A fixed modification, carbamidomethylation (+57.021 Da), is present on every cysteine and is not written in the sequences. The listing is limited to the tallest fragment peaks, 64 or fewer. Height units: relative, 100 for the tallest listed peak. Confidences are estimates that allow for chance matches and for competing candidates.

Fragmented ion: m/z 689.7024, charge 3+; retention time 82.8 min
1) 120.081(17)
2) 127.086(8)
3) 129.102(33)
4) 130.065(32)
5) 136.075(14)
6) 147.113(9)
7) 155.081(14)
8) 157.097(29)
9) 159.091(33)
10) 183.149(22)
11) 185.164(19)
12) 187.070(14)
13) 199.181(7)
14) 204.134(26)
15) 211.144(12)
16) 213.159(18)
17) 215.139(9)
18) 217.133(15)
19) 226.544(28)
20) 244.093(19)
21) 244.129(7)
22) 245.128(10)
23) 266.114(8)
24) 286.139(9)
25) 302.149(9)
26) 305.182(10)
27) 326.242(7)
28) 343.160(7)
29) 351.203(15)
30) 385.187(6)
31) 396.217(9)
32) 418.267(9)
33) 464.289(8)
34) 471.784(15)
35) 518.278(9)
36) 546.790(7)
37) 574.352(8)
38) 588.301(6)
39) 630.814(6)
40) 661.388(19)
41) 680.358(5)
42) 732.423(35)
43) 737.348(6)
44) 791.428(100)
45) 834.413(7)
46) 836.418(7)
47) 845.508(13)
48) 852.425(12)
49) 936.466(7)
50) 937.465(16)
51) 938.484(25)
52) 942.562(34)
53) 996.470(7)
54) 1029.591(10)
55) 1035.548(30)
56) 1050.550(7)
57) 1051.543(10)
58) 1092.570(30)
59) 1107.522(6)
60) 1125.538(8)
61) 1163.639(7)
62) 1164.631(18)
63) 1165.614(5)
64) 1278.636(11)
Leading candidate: KYGMGLTTWSPLASGVLTGK - 0.99
Modifications: none | Chemical formula: C94H151N23O27S | Theoretical neutral mass: 2066.0870 Da | Precursor mass error: -0.8 ppm | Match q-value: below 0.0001 | Protein's organism: Fervidobacterium pennivorans | Precursor neutral mass: 2066.085 Da
Explained peaks: y1-H2O = 129.102, immonium Y = 136.075, y1 = 147.113, immonium W = 159.091, y2 = 204.134, internal-SGV = 244.129, y3 = 305.182, y4 = 418.267, y10^2 = 471.784, y6 = 574.352, y7 = 661.388, y8 = 732.423, b8-H2O = 834.413, y9 = 845.508, b8 = 852.425, y10 = 942.562, y11 = 1029.591, b10-H2O = 1107.522, b10 = 1125.538

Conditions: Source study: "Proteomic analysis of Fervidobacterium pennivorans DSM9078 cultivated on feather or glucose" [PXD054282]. The sample was taken from Fervidobacterium pennivorans DSM 9078. The sample: strain: DSM 9078; genome: CP003260. Cleaved with trypsin. MS used: Orbitrap Exploris 480.